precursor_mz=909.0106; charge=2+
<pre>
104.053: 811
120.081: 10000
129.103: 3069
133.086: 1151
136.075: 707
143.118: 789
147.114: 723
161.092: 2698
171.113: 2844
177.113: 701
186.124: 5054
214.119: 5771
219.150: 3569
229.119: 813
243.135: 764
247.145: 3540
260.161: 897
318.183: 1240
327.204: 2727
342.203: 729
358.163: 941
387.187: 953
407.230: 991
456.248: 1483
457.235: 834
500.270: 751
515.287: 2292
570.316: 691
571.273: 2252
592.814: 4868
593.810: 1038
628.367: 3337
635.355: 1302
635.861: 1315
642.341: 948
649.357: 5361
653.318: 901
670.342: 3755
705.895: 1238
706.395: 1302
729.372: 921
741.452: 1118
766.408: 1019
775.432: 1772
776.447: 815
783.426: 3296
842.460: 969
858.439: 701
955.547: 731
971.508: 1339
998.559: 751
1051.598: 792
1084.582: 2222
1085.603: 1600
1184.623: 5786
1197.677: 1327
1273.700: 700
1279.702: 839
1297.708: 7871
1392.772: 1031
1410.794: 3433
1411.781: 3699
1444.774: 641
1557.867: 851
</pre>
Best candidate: NVLEDVIKSADLIFVAA - secure
Modifications: none; Elemental formula: C83H137N19O26; Calculated mass: 1815.9982 Da; Precursor error: +4.6 ppm; Explained intensity: 70%; Bond coverage: 12 of 16; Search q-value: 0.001; Source protein: Cell division protein FtsZ (ftsz2, Q6LX52); Location: 103-119; Protein's organism: Methanococcus maripaludis; Observed mass: 1816.007 Da; Order not fixed by the main ion series: N1-V2, K8-S9, A10-D11
What each peak is:
<pre>
104.053: 811 [?]
120.081: 10000 [immonium F]
129.103: 3069 [?]
133.086: 1151 [?]
136.075: 707 [?]
143.118: 789 [VA-CO internal]
147.114: 723 [?]
161.092: 2698 [y2]
171.113: 2844 [VA internal]
177.113: 701 [?]
186.124: 5054 [a2]
214.119: 5771 [b2]
219.150: 3569 [FV-CO internal]
229.119: 813 [DL internal]
243.135: 764 [LE internal]
247.145: 3540 [FV internal]
260.161: 897 [y3]
318.183: 1240 [FVA internal]
327.204: 2727 [b3]
342.203: 729 [VLE internal]
358.163: 941 [LED internal]
387.187: 953 [SADL internal]
407.230: 991 [y4]
456.248: 1483 [b4]
457.235: 834 [?]
500.270: 751 [?]
515.287: 2292 [?]
570.316: 691 [?]
571.273: 2252 [b5]
592.814: 4868 [b11^2+]
593.810: 1038 [?]
628.367: 3337 [?]
635.355: 1302 [?]
635.861: 1315 [?]
642.341: 948 [?]
649.357: 5361 [b12^2+]
653.318: 901 [b6-NH3]
670.342: 3755 [b6]
705.895: 1238 [b13^2+]
706.395: 1302 [b13^2+ isotope]
729.372: 921 [?]
741.452: 1118 [?]
766.408: 1019 [b7-NH3]
775.432: 1772 [?]
776.447: 815 [?]
783.426: 3296 [b7]
842.460: 969 [?]
858.439: 701 [?]
955.547: 731 [?]
971.508: 1339 [?]
998.559: 751 [b9]
1051.598: 792 [?]
1084.582: 2222 [?]
1085.603: 1600 [?]
1184.623: 5786 [b11]
1197.677: 1327 [?]
1273.700: 700 [?]
1279.702: 839 [b12-H2O]
1297.708: 7871 [b12]
1392.772: 1031 [b13-H2O]
1410.794: 3433 [b13]
1411.781: 3699 [?]
1444.774: 641 [?]
1557.867: 851 [b14]
</pre>

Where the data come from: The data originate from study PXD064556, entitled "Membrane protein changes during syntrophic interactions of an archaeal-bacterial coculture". The study's record names Nitratidesulfovibrio vulgaris str. Hildenborough and Methanococcus maripaludis S2. The sample: treatment: monoculture; material: whole cells; medium: CCMA medium, anaerobic, 37 °C; time: stationary phase. Peptides were produced with trypsin as the protease. The peptide ions were fragmented by HCD; the mass spectrometer was Orbitrap Exploris 480.